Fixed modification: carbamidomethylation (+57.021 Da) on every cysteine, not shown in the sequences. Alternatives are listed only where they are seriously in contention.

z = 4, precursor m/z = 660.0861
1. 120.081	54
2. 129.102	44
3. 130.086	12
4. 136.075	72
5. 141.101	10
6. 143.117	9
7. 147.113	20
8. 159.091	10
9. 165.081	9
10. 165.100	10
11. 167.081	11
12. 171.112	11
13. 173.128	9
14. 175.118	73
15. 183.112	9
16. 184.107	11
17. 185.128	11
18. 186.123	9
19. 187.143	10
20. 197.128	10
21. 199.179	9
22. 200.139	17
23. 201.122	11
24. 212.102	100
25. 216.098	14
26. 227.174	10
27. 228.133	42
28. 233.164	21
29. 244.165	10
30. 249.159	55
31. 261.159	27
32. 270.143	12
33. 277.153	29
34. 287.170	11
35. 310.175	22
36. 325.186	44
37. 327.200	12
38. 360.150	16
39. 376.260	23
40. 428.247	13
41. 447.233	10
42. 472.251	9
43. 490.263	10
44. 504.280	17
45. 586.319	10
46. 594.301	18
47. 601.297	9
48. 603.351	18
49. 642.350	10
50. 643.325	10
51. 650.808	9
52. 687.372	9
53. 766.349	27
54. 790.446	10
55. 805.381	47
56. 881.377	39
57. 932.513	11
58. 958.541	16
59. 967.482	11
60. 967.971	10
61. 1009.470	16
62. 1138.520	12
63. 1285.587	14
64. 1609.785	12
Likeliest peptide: YILNVTPNLPNLFEKN[Deamidated]GDFHYK
Match probability: 99%
Alternatives: none
Elemental formula: C124H181N29O35
Precursor mass error: -4.6 ppm
Matched intensity: 72%
Observed mass: 2636.315 Da
Order not fixed by the main ion series: Y1-I2, L3-N4, P7-L9, P10-L12, G17-D18
Peaks accounted for: y1 147.11; y2 310.18; y3 447.23; y4 594.30; y6 766.35; y7 881.38; y8 1009.47; y9 1138.52; y10 1285.59; y13 1609.79; y13^2+ 805.38; y16^2+ 967.48; b2 277.15; b4 504.28; b5 603.35; y1-H2O 129.10; y1-NH3 130.09; b5-NH3 586.32; b6-NH3 687.37; a2 249.16; internal-VT-CO 173.13; internal-VT-H2O 183.11; internal-PN-CO 184.11; internal-IL-CO 199.18; internal-LN-CO 200.14; internal-VT 201.12; internal-PN 212.10; internal-IL 227.17; internal-LN 228.13; internal-LF-CO 233.16; internal-LF 261.16; internal-PNL 325.19; internal-LNV 327.20; internal-LNVT 428.25; internal-PNLF 472.25; internal-PNLFE 601.30; immonium F 120.08; immonium Y 136.08

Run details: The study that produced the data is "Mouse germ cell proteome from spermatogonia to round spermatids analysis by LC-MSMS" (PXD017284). Origin (species): Mus musculus. The proteins had been digested by trypsin. The spectra come from Q Exactive HF, and fragmentation was by HCD.